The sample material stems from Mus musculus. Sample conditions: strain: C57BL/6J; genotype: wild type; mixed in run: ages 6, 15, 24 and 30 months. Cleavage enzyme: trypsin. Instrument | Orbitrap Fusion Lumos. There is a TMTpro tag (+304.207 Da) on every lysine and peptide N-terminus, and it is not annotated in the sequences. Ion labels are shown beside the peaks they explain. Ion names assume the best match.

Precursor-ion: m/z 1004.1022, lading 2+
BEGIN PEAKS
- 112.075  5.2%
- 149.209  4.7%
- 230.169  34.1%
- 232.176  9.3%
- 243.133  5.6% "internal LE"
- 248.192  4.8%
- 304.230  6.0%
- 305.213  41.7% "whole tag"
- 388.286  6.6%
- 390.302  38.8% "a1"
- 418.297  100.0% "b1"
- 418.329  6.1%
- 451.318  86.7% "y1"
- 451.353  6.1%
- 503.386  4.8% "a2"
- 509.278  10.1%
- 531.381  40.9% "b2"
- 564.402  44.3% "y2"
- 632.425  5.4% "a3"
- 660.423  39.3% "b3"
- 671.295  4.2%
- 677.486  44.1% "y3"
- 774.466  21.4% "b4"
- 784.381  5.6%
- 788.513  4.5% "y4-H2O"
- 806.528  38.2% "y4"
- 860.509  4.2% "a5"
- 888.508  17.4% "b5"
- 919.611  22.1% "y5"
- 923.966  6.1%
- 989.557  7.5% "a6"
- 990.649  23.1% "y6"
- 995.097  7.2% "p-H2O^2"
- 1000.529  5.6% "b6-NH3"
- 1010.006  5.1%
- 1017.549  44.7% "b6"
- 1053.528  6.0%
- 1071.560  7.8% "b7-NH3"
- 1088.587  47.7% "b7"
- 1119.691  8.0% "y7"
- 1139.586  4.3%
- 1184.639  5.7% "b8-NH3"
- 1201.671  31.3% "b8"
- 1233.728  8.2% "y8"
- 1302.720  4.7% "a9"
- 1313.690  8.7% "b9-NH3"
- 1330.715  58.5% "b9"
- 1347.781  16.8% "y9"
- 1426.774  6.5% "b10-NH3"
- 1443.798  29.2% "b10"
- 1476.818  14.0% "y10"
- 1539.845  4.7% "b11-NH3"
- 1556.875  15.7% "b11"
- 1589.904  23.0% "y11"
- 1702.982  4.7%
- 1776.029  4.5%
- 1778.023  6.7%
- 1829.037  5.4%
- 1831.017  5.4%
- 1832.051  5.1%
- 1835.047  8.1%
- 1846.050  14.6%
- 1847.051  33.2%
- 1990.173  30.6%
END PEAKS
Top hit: ILENNEALELLK (0.99)
Modifications: only the fixed ones; Theoretical neutral mass: 2006.1909 Da; Explained intensity: 79%; Bond coverage: 11 of 11; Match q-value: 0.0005; Protein: Beta-enolase (Eno3, P21550); Location: 217-228; Species: Mus musculus; Neutral mass: 2006.190 Da; Cleavage: one end was not made by the enzyme; Order taken from the database: none